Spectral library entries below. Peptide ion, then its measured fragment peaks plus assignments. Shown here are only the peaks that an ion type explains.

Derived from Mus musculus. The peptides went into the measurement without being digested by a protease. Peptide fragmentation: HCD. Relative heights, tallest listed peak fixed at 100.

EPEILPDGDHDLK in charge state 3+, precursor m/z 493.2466
102.056,40% <a(1)>
110.072,28% <H immonium>
129.102,52% <y(1)-H2O>
147.113,22% <y(1)>
209.092,62% <b(2)-H2O>
260.197,41% <y(2)>
338.135,45% <b(3)-H2O>
439.704,16% <y(8)-H2O²⁺>
448.709,100% <y(8)²⁺>
505.251,18% <y(9)²⁺>
637.222,24% <internal-PDGDHD>
684.331,18% <y(6)>
799.358,23% <y(7)>
896.411,38% <y(8)>
Confidence: 99%

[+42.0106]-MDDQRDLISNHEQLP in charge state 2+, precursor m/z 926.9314
110.072,17% <H immonium>
116.071,7% <y(1)>
242.151,5% <internal-QL>
258.109,5% <internal-EQ>
684.306,14% <b(11)²⁺>
748.827,41% <b(12)²⁺>
803.301,6% <b(6)>
804.344,13% <b(13)-NH3²⁺>
812.856,100% <b(13)²⁺>
860.888,8% <b(14)-NH3²⁺>
869.399,43% <b(14)²⁺>
916.385,6% <b(7)>
1029.469,16% <b(8)>
1230.545,14% <b(10)>
1367.606,5% <b(11)>
Confidence: 99%

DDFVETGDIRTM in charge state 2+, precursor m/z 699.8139
120.081,100% <F immonium>
201.124,4% <internal-VE-CO>
203.067,5% <a(2)>
219.150,11% <internal-FV-CO>
229.119,6% <internal-VE>
231.062,18% <b(2)>
247.144,5% <internal-FV>
350.135,7% <a(3)>
378.130,44% <b(3)>
407.208,10% <y(3)>
477.199,6% <b(4)>
520.292,44% <y(4)>
692.341,14% <y(6)>
793.389,29% <y(7)>
904.421,9% <y(8)-H2O>
922.432,42% <y(8)>
1021.500,13% <y(9)>
Confidence: 99%